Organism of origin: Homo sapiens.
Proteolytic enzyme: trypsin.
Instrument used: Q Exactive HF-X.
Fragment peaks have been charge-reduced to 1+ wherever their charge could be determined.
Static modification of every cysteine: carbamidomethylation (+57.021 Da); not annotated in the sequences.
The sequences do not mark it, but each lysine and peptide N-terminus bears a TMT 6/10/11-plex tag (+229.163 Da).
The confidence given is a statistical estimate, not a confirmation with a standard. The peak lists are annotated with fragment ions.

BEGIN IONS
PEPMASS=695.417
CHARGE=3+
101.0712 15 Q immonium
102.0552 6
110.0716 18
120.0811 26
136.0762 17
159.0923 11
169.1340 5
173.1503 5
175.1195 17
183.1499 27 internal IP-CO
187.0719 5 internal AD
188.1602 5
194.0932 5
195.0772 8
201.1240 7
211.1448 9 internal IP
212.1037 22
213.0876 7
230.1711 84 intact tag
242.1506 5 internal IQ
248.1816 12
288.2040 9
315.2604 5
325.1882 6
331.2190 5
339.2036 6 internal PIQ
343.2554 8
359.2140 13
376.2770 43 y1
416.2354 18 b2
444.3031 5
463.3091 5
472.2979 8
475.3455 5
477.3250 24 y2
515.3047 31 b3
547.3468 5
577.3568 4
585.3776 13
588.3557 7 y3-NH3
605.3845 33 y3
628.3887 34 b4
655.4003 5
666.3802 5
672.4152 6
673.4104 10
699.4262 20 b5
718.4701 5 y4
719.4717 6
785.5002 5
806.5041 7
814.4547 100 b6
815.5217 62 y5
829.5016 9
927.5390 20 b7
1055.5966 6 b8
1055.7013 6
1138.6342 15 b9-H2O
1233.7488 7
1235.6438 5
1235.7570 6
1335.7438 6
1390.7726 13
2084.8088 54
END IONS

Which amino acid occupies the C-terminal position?
K, that is, lysine.

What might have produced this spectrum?
ADVIADIQTIPIQTK
How sure: almost certain

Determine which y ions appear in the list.
y1, y2, y3, y4 and y5.

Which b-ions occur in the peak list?
b2, b3, b4, b5, b6, b7 and b8.